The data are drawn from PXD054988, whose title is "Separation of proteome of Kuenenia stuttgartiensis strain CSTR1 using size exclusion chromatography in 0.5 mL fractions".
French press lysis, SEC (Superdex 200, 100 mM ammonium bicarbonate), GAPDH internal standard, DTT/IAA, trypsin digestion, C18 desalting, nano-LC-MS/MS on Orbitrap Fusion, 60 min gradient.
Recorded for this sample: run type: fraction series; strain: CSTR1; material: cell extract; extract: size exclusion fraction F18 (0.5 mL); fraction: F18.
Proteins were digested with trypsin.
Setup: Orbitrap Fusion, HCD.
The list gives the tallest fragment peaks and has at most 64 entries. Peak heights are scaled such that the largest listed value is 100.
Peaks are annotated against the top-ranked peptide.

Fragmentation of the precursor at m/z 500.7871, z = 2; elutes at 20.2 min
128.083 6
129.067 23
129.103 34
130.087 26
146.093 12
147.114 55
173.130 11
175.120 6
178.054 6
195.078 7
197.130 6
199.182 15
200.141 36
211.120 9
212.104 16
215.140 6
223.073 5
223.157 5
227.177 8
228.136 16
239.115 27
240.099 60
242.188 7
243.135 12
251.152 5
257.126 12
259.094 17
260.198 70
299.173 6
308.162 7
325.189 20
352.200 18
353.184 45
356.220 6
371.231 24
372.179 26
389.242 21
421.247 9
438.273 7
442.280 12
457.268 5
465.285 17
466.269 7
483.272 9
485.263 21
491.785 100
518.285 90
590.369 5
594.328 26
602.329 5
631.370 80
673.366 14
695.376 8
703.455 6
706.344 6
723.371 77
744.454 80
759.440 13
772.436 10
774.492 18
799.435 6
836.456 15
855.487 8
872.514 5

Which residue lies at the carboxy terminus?
Lysine (K).

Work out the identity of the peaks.
147.114 = y1, 260.198 = y2, 389.242 = y3, 518.285 = y4, 631.370 = y5, 744.454 = y6, 872.514 = y7, 257.126 = b2, 129.103 = y1-H2O, 130.087 = y1-NH3, 242.188 = y2-H2O, 371.231 = y3-H2O, 855.487 = y7-NH3, 239.115 = b2-H2O, 240.099 = b2-NH3, 352.200 = b3-H2O, 353.184 = b3-NH3, 465.285 = b4-H2O, 466.269 = b4-NH3, 594.328 = b5-H2O, 723.371 = b6-H2O, 836.456 = b7-H2O, 491.785 = p-H2O 2+, 199.182 = internal LI-CO, 215.140 = internal IE-CO, 227.177 = internal LI, 243.135 = internal IE, 259.094 = internal EE, 356.220 = internal LIE, 372.179 = internal IEE, 485.263 = internal LIEE

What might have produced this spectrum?
QQLIEEIK
P(correct): 99%
Apparently also in the isolation window: NIALAFKPK, charge 2, m/z 501.31; its peaks: 228.136 = b2, 299.173 = b3, 590.369 = y5, 703.455 = y6, 774.492 = y7